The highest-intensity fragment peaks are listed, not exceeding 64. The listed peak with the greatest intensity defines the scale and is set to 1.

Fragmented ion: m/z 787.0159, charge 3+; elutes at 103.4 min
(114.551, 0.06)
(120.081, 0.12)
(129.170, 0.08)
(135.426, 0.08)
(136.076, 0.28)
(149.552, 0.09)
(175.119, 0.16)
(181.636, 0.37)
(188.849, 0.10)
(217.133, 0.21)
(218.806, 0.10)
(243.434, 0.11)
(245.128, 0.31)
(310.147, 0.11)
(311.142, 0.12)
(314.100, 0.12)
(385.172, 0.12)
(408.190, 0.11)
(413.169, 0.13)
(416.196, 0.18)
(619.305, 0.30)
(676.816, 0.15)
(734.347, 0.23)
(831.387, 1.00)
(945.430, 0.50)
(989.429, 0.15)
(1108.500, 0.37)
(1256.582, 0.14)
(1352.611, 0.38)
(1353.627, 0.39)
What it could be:
1) ESDVDSFNLPFYNPDESEVR: 0.90
Formula: C103H147N25O39; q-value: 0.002; Order taken from the database: E1-L9, P10-F11, P14-D15, E16-V19
Annotated peaks:
120.081	F immonium
136.076	Y immonium
175.119	y1
217.133	int. PF-CO
245.128	int. PF
311.142	int. FY
314.100	b3-H2O
408.190	int. PFY
413.169	b4-H2O
416.196	y7++
619.305	y5
676.816	y11++
831.387	y7
945.430	y8
989.429	b9-H2O
1108.500	y9
1352.611	y11

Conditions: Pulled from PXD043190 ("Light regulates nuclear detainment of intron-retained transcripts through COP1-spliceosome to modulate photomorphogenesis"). Sample species: Arabidopsis thaliana. The sample: genotype: DCS3 overexpression (HA tag); treatment: immunoprecipitation bait DCS3 (HA tag). The proteins underwent trypsin digestion. For these measurements the instrument was Orbitrap Fusion and fragmentation was done by HCD.